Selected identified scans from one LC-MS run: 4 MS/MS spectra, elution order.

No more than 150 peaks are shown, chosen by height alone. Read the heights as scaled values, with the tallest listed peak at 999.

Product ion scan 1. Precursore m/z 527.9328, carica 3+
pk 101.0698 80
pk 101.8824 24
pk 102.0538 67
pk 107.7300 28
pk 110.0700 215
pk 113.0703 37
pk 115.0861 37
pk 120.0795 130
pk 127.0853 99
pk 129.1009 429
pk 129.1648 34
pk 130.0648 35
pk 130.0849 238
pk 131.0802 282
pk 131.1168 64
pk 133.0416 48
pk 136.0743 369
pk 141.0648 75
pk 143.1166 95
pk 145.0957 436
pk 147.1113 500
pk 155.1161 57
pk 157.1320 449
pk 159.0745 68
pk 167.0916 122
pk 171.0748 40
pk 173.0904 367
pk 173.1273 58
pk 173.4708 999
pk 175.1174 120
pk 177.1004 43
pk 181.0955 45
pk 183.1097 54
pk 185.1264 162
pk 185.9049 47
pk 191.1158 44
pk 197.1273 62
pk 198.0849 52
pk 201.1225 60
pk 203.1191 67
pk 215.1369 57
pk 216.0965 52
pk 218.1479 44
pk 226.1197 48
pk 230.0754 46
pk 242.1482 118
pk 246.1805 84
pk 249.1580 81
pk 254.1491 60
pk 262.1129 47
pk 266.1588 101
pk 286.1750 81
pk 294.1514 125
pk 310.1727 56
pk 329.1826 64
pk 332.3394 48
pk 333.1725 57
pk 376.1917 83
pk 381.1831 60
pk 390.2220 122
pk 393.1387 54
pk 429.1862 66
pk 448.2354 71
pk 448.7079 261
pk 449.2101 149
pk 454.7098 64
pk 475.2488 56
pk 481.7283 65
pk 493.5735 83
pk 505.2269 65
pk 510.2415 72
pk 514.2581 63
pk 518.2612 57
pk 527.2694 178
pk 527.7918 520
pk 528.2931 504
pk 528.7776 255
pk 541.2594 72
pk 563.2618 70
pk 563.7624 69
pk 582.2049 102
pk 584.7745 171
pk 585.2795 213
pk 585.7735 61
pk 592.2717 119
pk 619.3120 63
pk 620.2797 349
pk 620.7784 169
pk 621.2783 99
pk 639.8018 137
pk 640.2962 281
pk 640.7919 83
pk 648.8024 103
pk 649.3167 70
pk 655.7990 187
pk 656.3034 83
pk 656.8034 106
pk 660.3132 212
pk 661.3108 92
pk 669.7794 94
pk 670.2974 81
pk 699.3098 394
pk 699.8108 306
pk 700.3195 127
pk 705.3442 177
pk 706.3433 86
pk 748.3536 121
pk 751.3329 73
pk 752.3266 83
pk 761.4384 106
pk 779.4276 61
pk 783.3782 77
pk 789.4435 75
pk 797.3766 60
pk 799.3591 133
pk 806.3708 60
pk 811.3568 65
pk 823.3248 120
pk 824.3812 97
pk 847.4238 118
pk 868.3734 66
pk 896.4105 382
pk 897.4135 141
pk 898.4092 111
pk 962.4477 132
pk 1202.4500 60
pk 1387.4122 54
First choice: TALQSGLNHPDDSVK (prob. 99%)
Ions assigned:
ion	m/z
y(1)	147.1113
y(2)	246.1805
y(4)	448.2354
y(5)	563.2618
y(6)	660.3132
y(7)	797.3766
y(10)++	541.2594
y(11)++	584.7745
y(12)++	648.8024
y(13)++	705.3442
b(2)	173.0904
b(3)	286.1750
y(1)-H2O	129.1009
y(1)-NH3	130.0849
y(12)-H2O++	639.8018
y(12)-NH3++	640.2962
a(2)	145.0957
Q immonium	101.0698
H immonium	110.0700
y(11)++ isotope	585.2795
y(12)-NH3++ isotope	640.7919
y(6) isotope	661.3108

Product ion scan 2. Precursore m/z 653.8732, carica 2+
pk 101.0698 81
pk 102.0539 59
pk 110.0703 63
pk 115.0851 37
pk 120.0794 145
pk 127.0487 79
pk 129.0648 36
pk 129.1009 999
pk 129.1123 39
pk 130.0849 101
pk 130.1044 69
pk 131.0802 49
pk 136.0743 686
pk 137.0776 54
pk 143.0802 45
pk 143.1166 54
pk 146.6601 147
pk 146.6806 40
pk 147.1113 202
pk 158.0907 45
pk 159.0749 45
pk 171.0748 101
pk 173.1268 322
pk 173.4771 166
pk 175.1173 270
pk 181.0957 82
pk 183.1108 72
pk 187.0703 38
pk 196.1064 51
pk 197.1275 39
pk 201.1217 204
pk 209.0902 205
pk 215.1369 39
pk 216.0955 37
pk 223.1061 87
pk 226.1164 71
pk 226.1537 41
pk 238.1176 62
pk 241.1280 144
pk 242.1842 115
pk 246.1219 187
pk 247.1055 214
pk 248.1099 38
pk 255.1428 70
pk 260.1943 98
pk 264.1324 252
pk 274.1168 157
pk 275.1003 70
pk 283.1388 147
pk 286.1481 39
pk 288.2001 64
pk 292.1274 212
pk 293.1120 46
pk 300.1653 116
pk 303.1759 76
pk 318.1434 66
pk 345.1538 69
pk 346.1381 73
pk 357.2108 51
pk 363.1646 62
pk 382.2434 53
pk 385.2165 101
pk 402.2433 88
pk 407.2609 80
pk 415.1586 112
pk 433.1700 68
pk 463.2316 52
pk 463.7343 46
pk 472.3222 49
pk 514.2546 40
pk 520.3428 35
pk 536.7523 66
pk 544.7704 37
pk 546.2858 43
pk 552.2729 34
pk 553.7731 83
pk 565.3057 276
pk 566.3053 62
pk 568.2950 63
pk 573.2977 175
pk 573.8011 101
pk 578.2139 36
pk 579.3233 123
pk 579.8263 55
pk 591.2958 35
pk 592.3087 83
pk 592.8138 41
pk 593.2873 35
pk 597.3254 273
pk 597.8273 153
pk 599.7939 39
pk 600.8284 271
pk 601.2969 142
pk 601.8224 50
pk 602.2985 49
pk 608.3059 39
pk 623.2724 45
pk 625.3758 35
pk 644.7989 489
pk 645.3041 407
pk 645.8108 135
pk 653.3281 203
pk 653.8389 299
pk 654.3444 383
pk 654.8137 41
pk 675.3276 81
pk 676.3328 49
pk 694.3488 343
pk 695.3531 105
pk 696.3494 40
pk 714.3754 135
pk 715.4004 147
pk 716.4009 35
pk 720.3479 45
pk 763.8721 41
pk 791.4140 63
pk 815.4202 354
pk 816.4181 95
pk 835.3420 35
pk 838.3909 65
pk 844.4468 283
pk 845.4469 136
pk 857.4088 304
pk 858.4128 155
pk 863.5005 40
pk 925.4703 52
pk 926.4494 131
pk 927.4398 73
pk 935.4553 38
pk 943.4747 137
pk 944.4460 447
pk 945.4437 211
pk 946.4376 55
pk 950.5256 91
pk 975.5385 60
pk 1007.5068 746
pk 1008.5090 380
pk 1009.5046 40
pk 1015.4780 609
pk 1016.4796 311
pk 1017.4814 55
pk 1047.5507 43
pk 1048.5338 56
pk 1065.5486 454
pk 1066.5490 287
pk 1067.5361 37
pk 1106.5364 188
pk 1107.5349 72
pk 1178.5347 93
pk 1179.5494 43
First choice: IKDSTNQLFLK (prob. 90%)
Ions assigned:
ion	m/z
y(1)	147.1113
y(2)	260.1943
y(3)	407.2609
y(4)	520.3428
y(7)	863.5005
y(8)	950.5256
y(9)	1065.5486
y(10)++	597.3254
b(2)	242.1842
b(3)	357.2108
b(9)	1047.5507
y(1)-H2O	129.1009
y(1)-NH3	130.0849
y(9)-NH3	1048.5338
Q immonium	101.0698
F immonium	120.0794
y(1)-H2O isotope	130.1044
y(10)++ isotope	597.8273
y(9) isotope	1066.5490
Probably co-isolated: QYASYEYVQR/2 at m/z 653.81, with y(1) 175.1173, b(2) 292.1274, y(2) 303.1759, b(3) 363.1646, y(3) 402.2433, y(4) 565.3057, y(5) 694.3488, y(6) 857.4088, y(7) 944.4460, y(8) 1015.4780, y(9) 1178.5347

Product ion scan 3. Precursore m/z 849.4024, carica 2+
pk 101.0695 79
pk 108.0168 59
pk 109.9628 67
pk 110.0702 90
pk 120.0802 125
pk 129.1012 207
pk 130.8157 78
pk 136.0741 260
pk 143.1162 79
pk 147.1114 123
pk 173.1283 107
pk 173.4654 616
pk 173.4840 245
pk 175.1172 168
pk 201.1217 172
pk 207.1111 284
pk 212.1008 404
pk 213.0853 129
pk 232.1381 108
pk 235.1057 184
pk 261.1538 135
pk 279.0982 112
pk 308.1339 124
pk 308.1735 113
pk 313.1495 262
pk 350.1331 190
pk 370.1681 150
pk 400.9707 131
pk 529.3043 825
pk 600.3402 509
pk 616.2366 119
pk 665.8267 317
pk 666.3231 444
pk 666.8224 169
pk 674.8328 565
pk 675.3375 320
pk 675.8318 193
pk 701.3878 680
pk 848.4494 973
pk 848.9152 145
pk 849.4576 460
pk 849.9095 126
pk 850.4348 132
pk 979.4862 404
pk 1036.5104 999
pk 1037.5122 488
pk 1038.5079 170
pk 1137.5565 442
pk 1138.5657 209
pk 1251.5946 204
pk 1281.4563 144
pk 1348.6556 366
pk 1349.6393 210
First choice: AYDPNTGMFTAPVTGR (prob. 99%)
Ions assigned:
ion	m/z
y(1)	175.1172
y(2)	232.1381
y(5)	529.3043
y(6)	600.3402
y(7)	701.3878
y(9)	979.4862
y(10)	1036.5104
y(11)	1137.5565
y(12)	1251.5946
y(13)	1348.6556
y(13)++	674.8328
b(2)	235.1057
b(3)	350.1331
y(13)-H2O++	665.8267
y(13)-NH3++	666.3231
a(2)	207.1111
VT-CO internal	173.1283
VT internal	201.1217
PN internal	212.1008
DP internal	213.0853
PNT internal	313.1495
PNTG internal	370.1681
F immonium	120.0802
Y immonium	136.0741
y(13)-NH3++ isotope	666.8224
y(13)++ isotope	675.3375
y(10) isotope	1037.5122
y(10) 2nd isotope	1038.5079
y(11) isotope	1138.5657

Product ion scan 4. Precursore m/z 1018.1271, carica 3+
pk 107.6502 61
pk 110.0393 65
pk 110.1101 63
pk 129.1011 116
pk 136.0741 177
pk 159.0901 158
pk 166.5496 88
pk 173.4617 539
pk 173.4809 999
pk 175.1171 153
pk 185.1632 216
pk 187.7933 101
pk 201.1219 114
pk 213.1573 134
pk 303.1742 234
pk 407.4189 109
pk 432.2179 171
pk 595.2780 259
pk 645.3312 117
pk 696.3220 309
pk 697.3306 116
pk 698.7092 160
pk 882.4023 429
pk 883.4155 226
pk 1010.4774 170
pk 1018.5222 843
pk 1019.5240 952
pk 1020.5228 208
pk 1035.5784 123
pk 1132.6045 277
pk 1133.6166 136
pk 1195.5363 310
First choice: VLWDDKYTNDLEDSYGQQWTYEQR (prob. 90%)
Ions assigned:
ion	m/z
y(1)	175.1171
y(2)	303.1742
y(3)	432.2179
y(4)	595.2780
y(5)	696.3220
y(6)	882.4023
y(9)	1195.5363
b(2)	213.1573
a(2)	185.1632
Y immonium	136.0741
W immonium	159.0901
y(5) isotope	697.3306

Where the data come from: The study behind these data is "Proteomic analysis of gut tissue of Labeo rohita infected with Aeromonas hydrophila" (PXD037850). organism=Labeo rohita. Proteomic comparison of intestine tissue of Labeo rohita (rohu) infected with Aeromonas hydrophila versus PBS-injected controls, sampled 48 hours after challenge. Label-free discovery proteomics on four pooled samples per group, with targeted SRM validation. Recorded for this sample: material: intestine tissue; treatment: vehicle (PBS injection); time: 48 hours post infection. The enzyme used for digestion was trypsin. Note that the data were acquired on Orbitrap Fusion with HCD fragmentation.